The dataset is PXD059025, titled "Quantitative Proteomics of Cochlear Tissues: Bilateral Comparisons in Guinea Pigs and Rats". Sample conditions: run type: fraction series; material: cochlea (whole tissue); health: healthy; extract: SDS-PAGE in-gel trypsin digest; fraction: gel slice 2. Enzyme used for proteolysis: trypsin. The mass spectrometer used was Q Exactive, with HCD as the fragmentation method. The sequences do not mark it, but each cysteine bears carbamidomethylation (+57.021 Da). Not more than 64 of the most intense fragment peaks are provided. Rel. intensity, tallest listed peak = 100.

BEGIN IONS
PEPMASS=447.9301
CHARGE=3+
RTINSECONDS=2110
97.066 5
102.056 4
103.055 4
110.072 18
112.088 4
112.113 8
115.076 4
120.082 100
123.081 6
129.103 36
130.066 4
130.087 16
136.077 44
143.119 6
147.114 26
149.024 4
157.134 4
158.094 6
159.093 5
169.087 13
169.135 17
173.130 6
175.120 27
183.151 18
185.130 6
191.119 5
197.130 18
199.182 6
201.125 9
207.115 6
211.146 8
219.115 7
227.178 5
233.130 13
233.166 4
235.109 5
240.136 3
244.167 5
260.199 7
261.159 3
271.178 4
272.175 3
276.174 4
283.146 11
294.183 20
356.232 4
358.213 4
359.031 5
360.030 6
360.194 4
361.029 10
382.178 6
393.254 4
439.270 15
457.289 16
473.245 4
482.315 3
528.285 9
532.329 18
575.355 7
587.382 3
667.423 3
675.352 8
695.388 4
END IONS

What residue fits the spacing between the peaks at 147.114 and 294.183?
They sit 147.069 apart, and that matches phenylalanine (F) (residue mass 147.068).

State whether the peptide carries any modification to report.
No modification to report.

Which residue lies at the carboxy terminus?
Lysine, symbol K.

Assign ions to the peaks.
| m/z | ion |
|---|---|
| 120.082 | F immonium |
| 129.103 | y1-H2O |
| 130.087 | y1-NH3 |
| 136.077 | Y immonium |
| 147.114 | y1 |
| 240.136 | b2-NH3 |
| 276.174 | y2-H2O |
| 294.183 | y2 |
| 356.232 | b3 |
| 358.213 | internal PLF |
| 382.178 | internal FAY |
| 439.270 | b4-H2O |
| 528.285 | y4 |
| 667.423 | b6 |
| 675.352 | y5 |

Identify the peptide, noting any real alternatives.
1) KQVTPLFAYFK [0.99]

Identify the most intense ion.
Identity of m/z 120.082: F immonium - the immonium ion of phenylalanine.